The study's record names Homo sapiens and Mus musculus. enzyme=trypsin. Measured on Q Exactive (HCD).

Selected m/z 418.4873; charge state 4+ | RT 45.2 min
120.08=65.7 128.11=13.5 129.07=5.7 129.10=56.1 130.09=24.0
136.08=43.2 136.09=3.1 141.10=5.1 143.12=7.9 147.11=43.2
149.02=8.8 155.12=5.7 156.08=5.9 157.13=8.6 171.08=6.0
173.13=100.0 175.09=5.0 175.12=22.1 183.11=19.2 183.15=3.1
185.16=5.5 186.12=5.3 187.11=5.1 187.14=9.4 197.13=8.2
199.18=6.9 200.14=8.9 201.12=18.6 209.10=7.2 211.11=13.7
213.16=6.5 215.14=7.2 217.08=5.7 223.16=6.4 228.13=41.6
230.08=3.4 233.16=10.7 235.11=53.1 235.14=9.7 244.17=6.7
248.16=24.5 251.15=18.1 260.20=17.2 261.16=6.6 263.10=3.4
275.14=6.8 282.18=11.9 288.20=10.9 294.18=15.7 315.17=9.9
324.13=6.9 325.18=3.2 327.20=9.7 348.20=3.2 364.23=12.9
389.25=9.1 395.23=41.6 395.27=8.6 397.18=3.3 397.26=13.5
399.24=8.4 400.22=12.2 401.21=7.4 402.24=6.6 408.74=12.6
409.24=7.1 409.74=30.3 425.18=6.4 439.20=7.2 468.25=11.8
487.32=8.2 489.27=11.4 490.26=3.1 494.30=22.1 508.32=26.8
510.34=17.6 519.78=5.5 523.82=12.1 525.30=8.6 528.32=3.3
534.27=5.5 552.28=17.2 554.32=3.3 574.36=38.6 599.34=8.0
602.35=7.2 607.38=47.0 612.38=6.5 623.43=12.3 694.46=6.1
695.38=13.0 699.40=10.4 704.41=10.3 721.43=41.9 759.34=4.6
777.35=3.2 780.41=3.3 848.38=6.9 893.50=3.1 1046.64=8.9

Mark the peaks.
147.11 is y1 +K, 260.20 is y2 +I, 397.26 is y3 +H, 510.34 is y4 +L, 623.43 is y5 +I, 694.46 is y6 +A, 1046.64 is y10, 523.82 is y10^2, 201.12 is b2 +SI, 129.10 is y1-H2O, 130.09 is y1-NH3, 389.25 is y7-H2O^2, 183.11 is b2-H2O, 173.13 is a2, 324.13 is int DAH, 364.23 is int ILH, 425.18 is int TDAH

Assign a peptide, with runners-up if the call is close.
  SITDAHPPGTAILHIK (0.99)

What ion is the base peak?
m/z 173.13 is a2: the first 2 residues (SI), charge 1+, minus CO.